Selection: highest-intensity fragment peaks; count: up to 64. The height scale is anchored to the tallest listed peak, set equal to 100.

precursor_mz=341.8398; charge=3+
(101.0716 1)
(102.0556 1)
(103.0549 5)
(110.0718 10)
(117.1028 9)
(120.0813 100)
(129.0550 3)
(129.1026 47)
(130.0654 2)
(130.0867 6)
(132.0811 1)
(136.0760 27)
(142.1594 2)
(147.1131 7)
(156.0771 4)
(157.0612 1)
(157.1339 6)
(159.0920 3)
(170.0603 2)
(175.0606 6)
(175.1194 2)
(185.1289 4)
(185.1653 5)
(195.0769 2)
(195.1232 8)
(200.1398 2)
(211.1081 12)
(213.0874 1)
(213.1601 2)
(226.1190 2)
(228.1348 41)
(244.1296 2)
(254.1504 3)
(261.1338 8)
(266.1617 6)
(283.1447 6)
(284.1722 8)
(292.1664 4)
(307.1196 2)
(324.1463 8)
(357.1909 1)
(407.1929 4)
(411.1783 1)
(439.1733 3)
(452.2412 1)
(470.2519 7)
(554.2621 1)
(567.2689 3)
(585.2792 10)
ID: FYKDWHK
Chance of being right: 99%
Next best: nothing close
Error: +0.2 ppm; Matched intensity: 66%; Backbone bonds with an ion: 5 of 6; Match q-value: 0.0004; From protein: Large ribosomal subunit protein uL3-like (Rpl3l, E9PWZ3); Location: 118-124; Protein's organism: Mus musculus; Order not shown by the fragments: F1-Y2
Fragment annotation: 147.1131 is y1, 284.1722 is y2, 470.2519 is y3, 585.2792 is y4, 357.1909 is y5^2, 554.2621 is b4, 129.1026 is y1-H2O, 130.0867 is y1-NH3, 266.1617 is y2-H2O, 452.2412 is y3-H2O, 567.2689 is y4-H2O, 283.1447 is a2, 244.1296 is internal KD, 292.1664 is internal YK, 324.1463 is internal WH, 407.1929 is internal YKD, 439.1733 is internal DWH, 110.0718 is imm. H, 120.0813 is imm. F, 136.0760 is imm. Y, 159.0920 is imm. W

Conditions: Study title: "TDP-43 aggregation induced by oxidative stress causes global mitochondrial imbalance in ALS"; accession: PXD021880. The sample is from Mus musculus. The sample was digested using trypsin. The spectra were recorded on Q Exactive HF. Charge deconvolution was applied to those fragments whose charge was readable.